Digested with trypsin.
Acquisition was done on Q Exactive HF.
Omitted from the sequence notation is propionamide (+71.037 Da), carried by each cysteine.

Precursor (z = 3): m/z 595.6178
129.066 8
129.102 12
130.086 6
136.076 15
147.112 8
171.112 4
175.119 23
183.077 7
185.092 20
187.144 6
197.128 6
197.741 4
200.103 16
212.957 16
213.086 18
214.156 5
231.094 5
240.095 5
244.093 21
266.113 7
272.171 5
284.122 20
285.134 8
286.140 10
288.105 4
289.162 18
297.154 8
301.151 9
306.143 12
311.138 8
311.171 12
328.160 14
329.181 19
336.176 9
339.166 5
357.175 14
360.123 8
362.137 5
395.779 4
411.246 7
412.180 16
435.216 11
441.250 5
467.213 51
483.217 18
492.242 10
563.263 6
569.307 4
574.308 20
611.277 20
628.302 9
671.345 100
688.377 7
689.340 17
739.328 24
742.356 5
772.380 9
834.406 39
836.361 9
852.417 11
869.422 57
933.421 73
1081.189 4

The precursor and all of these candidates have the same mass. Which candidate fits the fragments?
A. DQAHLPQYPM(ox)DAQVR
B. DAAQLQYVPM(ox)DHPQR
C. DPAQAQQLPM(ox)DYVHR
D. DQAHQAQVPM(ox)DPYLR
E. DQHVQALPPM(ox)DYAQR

The answer is C.

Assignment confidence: 0.98
Interpreted peaks: imm. Y at 136.076, y1+ at 175.119, a2+ at 185.092, int. AQ at 200.103, b2+ at 213.086, b3-H2O+ at 266.113, b3+ at 284.122, int. PAQ at 297.154, int. QAQ at 328.160, int. PM(ox)D at 360.123, y3+ at 411.246, b4+ at 412.180, y7-CH4SO++ at 435.216, y7++ at 467.213, b5+ at 483.217, y4+ at 574.308, b6+ at 611.277, y5+ at 689.340, b7+ at 739.328, y12-H2O++ at 742.356, b8-H2O+ at 834.406, y6+ at 836.361, b8+ at 852.417, y7-CH4SO+ at 869.422, y7+ at 933.421